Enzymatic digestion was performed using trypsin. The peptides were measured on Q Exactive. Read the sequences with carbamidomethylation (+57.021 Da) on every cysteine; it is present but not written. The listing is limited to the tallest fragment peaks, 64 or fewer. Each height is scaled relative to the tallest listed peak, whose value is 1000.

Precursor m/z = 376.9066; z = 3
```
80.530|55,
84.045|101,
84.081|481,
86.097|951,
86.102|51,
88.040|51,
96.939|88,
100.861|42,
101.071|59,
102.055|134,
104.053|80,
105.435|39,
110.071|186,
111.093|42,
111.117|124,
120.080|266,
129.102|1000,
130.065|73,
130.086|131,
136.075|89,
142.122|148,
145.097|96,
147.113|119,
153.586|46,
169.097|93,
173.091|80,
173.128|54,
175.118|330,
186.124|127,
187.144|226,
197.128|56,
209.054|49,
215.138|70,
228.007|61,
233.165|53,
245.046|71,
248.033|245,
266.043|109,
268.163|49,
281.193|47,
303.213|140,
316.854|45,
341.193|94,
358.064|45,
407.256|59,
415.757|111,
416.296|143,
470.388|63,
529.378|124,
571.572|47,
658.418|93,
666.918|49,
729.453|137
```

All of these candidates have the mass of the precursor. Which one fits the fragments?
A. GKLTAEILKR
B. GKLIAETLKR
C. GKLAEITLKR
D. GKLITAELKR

Answer: A (GKLTAEILKR). The b and y ions that match come to 8 for A, 5 for B, 5 for C and 5 for D.

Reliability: almost certain, 99%
Peak annotations: 86.097 (immonium L/I); 84.081 (immonium K-NH3); 175.118 (y1); 416.296 (y3); 303.213 (y2); 729.453 (y6); 102.055 (immonium E); 186.124 (b2); 529.378 (y4); 415.757 (y7++); 84.045 (immonium E-H2O); 658.418 (y5); 169.097 (b2-NH3); 281.193 (b3-H2O)